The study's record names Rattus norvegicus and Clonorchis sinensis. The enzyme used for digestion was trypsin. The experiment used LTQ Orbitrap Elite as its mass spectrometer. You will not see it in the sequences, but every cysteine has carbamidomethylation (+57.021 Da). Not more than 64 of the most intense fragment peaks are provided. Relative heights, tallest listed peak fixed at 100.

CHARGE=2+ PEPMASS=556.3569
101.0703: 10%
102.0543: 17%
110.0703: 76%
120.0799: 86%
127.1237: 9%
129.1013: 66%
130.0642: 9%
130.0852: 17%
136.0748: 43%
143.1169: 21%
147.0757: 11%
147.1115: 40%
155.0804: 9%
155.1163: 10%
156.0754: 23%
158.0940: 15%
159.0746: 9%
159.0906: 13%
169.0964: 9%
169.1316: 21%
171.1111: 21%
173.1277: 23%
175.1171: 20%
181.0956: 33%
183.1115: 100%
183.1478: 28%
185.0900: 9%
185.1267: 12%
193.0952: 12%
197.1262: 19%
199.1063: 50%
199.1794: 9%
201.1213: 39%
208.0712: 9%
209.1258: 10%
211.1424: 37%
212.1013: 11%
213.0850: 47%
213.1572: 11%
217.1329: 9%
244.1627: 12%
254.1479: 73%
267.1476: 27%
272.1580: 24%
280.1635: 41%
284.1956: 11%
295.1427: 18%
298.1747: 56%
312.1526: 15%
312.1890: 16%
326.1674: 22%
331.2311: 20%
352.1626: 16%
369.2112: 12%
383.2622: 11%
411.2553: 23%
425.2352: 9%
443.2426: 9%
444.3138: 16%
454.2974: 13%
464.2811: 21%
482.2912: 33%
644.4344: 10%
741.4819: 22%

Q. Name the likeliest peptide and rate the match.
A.
* ISAVPTVIAIK | confident, 99%

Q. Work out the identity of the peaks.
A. y1-H2O 129.1013, y1-NH3 130.0852, y1 147.1115, a2 173.1277, b2-H2O 183.1115, b2 201.1213, a3 244.1627, b3-H2O 254.1479, b3 272.1580, int. VPT-H2O 280.1635, int. VIA 284.1956, int. VPT 298.1747, y3 331.2311, int. AVPT 369.2112, int. PTVI 411.2553, y4 444.3138, int. PTVIA 482.2912, y6 644.4344, y7 741.4819

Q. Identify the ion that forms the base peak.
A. For m/z 183.1115, the assignment is b2-H2O: the first 2 residues (IS), charge 1+ after loss of water.

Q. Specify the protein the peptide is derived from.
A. Thioredoxin 2 (CSKR_108317, A0A8T1MRZ8, Clonorchis sinensis), residues 168 to 178.